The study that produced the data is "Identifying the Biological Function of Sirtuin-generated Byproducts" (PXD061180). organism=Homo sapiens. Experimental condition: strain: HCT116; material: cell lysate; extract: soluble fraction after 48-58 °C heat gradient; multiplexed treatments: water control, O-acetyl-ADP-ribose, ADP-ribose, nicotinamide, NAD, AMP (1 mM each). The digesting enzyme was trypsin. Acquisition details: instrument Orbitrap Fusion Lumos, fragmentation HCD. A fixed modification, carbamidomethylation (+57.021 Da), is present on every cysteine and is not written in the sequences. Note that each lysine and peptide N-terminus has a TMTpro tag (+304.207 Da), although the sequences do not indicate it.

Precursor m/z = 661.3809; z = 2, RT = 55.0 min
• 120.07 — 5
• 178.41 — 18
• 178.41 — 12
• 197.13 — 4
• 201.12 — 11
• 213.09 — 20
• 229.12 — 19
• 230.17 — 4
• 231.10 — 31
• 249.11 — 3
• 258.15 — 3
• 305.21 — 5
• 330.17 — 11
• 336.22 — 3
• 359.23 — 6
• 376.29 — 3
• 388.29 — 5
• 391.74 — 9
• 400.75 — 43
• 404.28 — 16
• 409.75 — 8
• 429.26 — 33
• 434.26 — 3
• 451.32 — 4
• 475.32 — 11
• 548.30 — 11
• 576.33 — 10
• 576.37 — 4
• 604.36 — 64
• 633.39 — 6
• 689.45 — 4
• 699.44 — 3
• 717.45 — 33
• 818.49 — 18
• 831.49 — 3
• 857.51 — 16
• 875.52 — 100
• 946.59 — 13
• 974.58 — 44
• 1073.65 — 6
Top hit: VAEITGVVET (confident)
Matched intensity: 68%; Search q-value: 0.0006; Protein match: RNA polymerase-associated protein RTF1 homolog (RTF1, Q92541); Organism: Homo sapiens; Observed mass: 1320.747 Da; Cleavage: one end was not made by the enzyme; Residues whose order the peaks leave open: none
Fragment annotation: 120.07 -> y1; 201.12 -> VE-CO internal; 229.12 -> VE internal; 231.10 -> y2-H2O; 249.11 -> y2; 258.15 -> TGV internal; 305.21 -> tag ion; 330.17 -> y3-H2O; 376.29 -> a1; 404.28 -> b1; 475.32 -> b2; 576.37 -> a3; 604.36 -> b3; 689.45 -> a4; 699.44 -> b4-H2O; 717.45 -> b4; 818.49 -> b5; 857.51 -> b6-H2O; 875.52 -> b6; 946.59 -> a7; 974.58 -> b7; 1073.65 -> b8